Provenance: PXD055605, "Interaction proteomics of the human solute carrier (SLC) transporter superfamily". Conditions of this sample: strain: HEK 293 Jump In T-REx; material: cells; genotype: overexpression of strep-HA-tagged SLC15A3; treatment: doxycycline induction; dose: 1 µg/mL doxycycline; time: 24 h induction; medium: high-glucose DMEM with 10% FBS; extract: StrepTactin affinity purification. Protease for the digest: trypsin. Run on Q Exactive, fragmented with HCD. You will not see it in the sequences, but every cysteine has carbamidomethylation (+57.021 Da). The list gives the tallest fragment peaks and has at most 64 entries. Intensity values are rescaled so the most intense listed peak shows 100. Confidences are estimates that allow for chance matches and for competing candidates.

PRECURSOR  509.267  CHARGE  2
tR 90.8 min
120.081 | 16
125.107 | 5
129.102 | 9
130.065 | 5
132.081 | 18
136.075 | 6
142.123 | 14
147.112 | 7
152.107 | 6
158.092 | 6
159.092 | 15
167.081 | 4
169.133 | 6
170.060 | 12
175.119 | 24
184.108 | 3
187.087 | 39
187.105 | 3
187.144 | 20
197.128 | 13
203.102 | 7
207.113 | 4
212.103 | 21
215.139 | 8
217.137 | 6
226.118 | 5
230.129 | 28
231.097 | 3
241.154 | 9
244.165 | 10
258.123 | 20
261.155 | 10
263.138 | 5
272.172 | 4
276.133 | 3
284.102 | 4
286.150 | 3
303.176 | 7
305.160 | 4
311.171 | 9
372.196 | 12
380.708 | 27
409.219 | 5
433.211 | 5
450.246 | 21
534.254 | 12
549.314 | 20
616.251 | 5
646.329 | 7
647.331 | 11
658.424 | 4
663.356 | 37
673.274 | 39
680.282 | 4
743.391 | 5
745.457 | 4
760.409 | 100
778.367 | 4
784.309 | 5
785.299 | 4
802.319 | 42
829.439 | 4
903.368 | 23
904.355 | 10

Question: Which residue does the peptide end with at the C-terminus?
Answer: Residue: arginine (R).

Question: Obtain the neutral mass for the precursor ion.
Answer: A neutral mass of 1016.519 Da follows from (m/z − 1.00728) × 2.

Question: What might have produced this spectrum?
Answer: AWPNVFQR (99%)

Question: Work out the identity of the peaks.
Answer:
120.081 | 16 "immonium F"
125.107 | 5 "unassigned"
129.102 | 9 "unassigned"
130.065 | 5 "unassigned"
132.081 | 18 "unassigned"
136.075 | 6 "unassigned"
142.123 | 14 "unassigned"
147.112 | 7 "unassigned"
152.107 | 6 "unassigned"
158.092 | 6 "y1-NH3"
159.092 | 15 "immonium W"
167.081 | 4 "unassigned"
169.133 | 6 "unassigned"
170.060 | 12 "unassigned"
175.119 | 24 "y1"
184.108 | 3 "PN-CO internal"
187.087 | 39 "unassigned"
187.105 | 3 "unassigned"
187.144 | 20 "unassigned"
197.128 | 13 "unassigned"
203.102 | 7 "unassigned"
207.113 | 4 "unassigned"
212.103 | 21 "PN internal"
215.139 | 8 "unassigned"
217.137 | 6 "unassigned"
226.118 | 5 "unassigned"
230.129 | 28 "a2"
231.097 | 3 "unassigned"
241.154 | 9 "unassigned"
244.165 | 10 "unassigned"
258.123 | 20 "b2"
261.155 | 10 "unassigned"
263.138 | 5 "unassigned"
272.172 | 4 "unassigned"
276.133 | 3 "FQ internal"
284.102 | 4 "unassigned"
286.150 | 3 "y2-NH3"
303.176 | 7 "y2"
305.160 | 4 "unassigned"
311.171 | 9 "PNV internal"
372.196 | 12 "y6-NH3++"
380.708 | 27 "y6++"
409.219 | 5 "unassigned"
433.211 | 5 "unassigned"
450.246 | 21 "y3"
534.254 | 12 "unassigned"
549.314 | 20 "y4"
616.251 | 5 "unassigned"
646.329 | 7 "y5-NH3"
647.331 | 11 "unassigned"
658.424 | 4 "unassigned"
663.356 | 37 "y5"
673.274 | 39 "unassigned"
680.282 | 4 "unassigned"
743.391 | 5 "unassigned"
745.457 | 4 "unassigned"
760.409 | 100 "y6"
778.367 | 4 "unassigned"
784.309 | 5 "unassigned"
785.299 | 4 "unassigned"
802.319 | 42 "unassigned"
829.439 | 4 "unassigned"
903.368 | 23 "unassigned"
904.355 | 10 "unassigned"

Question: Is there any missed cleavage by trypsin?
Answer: None.

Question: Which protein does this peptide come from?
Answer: Sugar phosphate exchanger 3 (SLC37A3, Q8NCC5), residues 2 to 9.

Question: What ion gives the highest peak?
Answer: m/z 760.409 is due to y6, that is, the last 6 residues (PNVFQR), charge 1+.

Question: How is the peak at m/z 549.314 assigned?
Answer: That peak, m/z 549.314, is y4: the last 4 residues (VFQR), charge 1+.